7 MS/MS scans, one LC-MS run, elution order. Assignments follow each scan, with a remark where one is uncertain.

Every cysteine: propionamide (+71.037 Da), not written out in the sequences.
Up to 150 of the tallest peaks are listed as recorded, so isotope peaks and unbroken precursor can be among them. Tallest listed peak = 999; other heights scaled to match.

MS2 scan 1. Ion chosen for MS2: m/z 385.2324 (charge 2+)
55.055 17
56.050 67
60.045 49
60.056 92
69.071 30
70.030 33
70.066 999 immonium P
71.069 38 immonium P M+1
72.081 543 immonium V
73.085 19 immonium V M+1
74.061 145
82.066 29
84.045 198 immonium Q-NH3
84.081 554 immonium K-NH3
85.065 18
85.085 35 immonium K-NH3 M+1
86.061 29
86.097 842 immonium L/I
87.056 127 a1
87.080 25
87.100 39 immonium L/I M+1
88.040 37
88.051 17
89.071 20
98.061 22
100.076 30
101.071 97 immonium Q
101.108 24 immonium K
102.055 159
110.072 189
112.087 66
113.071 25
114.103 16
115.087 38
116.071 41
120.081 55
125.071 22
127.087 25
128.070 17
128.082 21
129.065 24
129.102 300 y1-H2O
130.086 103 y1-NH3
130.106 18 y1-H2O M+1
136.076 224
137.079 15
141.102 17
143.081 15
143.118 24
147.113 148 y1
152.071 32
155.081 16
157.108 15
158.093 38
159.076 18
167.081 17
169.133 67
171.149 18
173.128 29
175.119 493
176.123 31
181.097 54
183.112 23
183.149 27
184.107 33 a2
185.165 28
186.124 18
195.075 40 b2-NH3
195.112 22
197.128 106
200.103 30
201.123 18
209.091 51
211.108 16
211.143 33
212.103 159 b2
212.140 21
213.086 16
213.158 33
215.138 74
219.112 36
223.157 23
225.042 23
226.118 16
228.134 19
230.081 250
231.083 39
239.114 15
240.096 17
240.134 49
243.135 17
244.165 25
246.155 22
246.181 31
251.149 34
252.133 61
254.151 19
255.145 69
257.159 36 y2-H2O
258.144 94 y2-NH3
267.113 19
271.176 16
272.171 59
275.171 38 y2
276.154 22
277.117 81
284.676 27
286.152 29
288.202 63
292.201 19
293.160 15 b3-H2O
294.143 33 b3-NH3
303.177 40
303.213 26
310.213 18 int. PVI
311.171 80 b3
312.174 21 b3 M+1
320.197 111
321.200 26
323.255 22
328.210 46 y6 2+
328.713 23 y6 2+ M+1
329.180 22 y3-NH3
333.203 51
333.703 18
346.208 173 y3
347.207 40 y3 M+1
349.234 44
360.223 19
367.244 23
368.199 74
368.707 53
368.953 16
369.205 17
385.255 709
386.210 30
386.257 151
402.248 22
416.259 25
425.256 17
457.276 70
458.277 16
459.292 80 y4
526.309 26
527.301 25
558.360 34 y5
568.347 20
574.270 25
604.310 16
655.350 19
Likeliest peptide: NPVIAQK - 0.90
Modified residues: none; Precursor error: +1.1 ppm; Intensity explained: 47%; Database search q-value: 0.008; Protein: Stress-induced-phosphoprotein 1 (STIP1, P31948); Measured neutral mass: 768.450 Da

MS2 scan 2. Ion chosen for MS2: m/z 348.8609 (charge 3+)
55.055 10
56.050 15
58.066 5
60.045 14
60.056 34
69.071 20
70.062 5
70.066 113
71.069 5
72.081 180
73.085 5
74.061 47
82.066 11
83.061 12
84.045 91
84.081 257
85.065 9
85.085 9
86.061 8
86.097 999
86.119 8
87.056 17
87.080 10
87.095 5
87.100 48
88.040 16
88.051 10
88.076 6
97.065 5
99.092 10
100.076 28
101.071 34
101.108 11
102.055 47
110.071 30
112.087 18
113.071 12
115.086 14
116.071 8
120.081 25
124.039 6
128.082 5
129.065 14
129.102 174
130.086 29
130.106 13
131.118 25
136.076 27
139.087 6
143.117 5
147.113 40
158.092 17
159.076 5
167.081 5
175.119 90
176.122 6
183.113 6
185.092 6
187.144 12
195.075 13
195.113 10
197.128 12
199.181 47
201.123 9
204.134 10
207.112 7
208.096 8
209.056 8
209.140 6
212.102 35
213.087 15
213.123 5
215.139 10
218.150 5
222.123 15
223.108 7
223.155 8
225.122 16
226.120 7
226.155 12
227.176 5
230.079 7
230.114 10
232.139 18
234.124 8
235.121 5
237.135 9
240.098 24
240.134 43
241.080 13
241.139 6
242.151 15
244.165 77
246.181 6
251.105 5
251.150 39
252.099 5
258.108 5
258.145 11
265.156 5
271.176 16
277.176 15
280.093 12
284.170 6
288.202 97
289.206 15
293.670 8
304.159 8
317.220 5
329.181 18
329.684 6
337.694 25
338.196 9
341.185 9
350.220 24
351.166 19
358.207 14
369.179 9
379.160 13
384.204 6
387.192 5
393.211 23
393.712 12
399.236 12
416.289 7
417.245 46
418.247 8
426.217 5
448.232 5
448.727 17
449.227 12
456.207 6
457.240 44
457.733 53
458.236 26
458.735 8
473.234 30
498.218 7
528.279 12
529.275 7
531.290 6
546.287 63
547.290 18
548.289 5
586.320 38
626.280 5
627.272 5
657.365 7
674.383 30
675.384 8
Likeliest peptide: no confident match
Measured neutral mass: 1043.561 Da

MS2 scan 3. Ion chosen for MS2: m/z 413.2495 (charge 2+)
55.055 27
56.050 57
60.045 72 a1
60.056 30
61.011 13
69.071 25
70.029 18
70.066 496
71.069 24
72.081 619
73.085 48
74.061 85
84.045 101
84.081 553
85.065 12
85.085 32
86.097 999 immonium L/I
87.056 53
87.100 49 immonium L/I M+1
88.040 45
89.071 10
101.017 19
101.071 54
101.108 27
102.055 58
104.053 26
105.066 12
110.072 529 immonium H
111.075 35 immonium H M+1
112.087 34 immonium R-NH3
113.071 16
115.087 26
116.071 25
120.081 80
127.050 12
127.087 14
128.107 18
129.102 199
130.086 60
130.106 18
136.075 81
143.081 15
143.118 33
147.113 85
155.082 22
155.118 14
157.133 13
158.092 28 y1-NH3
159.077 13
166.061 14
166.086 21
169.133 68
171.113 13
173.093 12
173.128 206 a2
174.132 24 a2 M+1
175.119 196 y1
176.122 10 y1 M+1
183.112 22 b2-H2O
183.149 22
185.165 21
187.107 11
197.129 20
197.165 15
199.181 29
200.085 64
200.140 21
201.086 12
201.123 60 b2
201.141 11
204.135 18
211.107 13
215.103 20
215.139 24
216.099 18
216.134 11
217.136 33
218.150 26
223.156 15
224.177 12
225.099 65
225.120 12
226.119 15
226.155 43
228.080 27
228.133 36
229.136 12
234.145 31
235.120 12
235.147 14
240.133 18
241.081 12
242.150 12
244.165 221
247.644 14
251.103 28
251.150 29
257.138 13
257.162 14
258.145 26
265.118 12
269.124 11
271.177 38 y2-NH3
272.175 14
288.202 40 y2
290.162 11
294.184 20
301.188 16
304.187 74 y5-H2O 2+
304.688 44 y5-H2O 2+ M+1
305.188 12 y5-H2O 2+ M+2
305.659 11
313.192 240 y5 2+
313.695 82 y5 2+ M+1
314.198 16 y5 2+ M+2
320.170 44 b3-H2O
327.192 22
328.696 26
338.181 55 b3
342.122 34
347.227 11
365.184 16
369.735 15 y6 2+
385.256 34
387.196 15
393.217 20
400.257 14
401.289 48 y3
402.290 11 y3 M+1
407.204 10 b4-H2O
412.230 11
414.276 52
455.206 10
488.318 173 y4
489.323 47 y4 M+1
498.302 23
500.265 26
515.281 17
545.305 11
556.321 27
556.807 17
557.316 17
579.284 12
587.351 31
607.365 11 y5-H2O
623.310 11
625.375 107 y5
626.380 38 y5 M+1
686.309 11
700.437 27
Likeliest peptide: SLHSIIR - 0.90
Modified residues: none; Precursor error: -2.9 ppm; Intensity explained: 40%; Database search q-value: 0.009; Protein: Tubulin--tyrosine ligase-like protein 12 (TTLL12, Q14166); Measured neutral mass: 824.484 Da

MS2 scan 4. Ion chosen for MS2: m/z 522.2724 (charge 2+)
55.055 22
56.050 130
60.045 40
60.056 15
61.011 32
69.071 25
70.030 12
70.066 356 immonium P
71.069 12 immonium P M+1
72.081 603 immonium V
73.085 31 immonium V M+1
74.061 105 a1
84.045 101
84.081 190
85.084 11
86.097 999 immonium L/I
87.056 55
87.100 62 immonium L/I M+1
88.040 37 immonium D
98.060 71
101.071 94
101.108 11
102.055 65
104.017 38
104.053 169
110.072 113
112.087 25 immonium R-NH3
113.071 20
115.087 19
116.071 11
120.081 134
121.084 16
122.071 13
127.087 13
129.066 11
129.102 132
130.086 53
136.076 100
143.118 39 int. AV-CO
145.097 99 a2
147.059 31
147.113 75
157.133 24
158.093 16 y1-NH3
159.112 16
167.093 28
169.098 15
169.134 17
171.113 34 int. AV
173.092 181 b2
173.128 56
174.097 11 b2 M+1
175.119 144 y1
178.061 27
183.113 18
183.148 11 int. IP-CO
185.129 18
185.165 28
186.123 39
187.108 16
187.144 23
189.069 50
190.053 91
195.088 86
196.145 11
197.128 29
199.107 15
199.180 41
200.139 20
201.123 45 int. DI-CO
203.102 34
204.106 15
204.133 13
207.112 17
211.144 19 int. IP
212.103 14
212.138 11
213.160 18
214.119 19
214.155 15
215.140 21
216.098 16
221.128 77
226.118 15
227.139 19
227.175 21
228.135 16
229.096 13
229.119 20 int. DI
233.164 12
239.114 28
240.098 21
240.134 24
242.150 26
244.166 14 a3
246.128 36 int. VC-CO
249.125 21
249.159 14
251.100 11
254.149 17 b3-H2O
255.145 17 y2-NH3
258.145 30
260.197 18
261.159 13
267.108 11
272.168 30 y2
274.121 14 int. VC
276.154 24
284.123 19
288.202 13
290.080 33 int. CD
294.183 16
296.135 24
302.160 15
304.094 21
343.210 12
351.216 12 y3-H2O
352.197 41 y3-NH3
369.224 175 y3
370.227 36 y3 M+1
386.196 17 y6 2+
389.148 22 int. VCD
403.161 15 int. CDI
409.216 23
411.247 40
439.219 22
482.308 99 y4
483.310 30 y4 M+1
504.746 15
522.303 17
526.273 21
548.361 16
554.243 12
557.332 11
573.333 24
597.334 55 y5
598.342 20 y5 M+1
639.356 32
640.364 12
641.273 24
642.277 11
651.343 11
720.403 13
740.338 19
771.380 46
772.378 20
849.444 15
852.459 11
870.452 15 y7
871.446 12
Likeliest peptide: TAVCDIPPR at M+1 - 0.90
Modified residues: only the fixed ones; Intensity explained: 49%; Measured neutral mass: 1042.530 Da (M+1 peak)

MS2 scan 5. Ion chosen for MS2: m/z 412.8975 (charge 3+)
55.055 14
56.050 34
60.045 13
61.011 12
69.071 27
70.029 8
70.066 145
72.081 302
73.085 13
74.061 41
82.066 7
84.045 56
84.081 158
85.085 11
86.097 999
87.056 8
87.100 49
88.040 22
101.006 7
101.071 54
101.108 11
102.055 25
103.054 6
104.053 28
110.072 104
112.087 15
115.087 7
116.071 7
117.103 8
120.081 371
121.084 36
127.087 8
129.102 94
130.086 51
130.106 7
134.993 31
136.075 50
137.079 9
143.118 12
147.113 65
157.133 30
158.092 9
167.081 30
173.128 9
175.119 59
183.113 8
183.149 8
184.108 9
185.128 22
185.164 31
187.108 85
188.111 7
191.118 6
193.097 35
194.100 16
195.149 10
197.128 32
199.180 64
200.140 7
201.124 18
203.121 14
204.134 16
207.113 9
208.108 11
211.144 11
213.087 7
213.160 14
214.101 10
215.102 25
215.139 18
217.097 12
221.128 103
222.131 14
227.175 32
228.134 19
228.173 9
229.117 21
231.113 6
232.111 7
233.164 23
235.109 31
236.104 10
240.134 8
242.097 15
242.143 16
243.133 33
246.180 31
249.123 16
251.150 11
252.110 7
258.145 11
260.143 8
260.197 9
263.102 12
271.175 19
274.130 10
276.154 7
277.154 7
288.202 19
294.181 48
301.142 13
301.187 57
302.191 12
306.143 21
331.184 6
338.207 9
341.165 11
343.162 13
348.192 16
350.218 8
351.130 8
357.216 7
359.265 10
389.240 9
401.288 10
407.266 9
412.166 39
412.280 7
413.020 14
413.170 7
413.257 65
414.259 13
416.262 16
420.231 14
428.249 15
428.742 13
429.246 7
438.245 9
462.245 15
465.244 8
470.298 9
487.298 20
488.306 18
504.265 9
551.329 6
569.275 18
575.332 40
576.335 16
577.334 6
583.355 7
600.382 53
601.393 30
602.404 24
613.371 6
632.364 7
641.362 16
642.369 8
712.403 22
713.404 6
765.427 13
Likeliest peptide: not identified
Measured neutral mass: 1235.671 Da

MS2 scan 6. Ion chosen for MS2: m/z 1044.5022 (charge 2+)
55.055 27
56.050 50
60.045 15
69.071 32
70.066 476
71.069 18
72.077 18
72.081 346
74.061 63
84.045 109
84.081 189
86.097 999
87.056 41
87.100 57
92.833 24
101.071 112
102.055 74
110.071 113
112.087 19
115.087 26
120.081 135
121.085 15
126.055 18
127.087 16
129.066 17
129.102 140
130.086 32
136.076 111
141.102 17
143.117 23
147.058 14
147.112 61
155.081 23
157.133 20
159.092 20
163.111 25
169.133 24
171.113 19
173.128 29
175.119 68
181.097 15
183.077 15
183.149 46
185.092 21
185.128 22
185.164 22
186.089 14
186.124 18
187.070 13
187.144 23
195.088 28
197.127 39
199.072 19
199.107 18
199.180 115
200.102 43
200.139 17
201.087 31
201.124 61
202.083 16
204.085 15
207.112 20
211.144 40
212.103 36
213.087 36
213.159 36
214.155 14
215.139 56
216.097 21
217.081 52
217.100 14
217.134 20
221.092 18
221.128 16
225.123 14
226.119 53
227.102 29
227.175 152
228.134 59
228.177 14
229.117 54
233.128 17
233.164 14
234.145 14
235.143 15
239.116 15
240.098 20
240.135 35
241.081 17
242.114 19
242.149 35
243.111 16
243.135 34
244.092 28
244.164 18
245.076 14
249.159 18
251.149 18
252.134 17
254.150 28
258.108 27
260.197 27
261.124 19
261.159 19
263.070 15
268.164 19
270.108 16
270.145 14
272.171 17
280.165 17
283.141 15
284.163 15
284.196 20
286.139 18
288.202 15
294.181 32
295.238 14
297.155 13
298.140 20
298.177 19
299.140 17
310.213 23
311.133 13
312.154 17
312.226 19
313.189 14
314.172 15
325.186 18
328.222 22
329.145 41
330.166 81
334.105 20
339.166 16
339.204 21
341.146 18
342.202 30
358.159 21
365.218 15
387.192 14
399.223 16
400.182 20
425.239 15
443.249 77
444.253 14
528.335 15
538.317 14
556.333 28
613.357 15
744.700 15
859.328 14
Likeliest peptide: not identified
Measured neutral mass: 2086.990 Da

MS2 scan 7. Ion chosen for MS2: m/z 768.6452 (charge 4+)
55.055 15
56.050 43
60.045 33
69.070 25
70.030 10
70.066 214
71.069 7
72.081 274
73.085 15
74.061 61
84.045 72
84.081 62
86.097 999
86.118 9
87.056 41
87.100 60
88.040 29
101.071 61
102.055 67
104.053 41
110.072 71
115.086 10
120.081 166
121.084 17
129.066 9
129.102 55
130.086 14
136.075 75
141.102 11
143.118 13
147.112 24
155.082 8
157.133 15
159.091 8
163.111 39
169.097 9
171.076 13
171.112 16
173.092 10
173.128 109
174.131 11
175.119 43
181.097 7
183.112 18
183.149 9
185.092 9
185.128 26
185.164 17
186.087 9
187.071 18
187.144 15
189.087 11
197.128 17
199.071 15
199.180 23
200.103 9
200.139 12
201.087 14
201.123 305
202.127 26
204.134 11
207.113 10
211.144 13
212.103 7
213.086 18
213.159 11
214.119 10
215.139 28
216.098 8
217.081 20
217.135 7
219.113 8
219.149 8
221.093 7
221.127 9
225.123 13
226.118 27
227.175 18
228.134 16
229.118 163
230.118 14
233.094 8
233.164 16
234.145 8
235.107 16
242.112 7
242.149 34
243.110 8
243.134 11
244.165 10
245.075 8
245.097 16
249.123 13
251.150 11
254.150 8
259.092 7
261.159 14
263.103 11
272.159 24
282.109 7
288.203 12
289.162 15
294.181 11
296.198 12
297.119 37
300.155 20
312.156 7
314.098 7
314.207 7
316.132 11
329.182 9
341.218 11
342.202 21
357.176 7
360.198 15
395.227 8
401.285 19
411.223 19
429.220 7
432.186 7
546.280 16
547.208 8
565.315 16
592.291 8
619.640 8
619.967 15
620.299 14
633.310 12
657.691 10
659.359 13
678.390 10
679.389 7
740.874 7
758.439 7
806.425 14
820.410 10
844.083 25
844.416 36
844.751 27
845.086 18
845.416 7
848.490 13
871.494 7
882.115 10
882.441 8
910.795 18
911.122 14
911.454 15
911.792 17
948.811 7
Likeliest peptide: no peptide assigned
Measured neutral mass: 3070.552 Da

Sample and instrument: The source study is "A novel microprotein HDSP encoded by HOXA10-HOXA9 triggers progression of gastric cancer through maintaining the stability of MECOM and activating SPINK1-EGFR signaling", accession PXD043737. The biological material was derived from Homo sapiens. Proteins were separated by SDS-PAGE, and the band at the HDSP molecular weight or the anti-Flag immunoprecipitates were digested in-gel with trypsin. Analysis was nano-LC-MS/MS on a Q Exactive with a Mascot search against UniProt human. Cleaved with trypsin. Mass spectrometer Q Exactive HF, fragmentation HCD.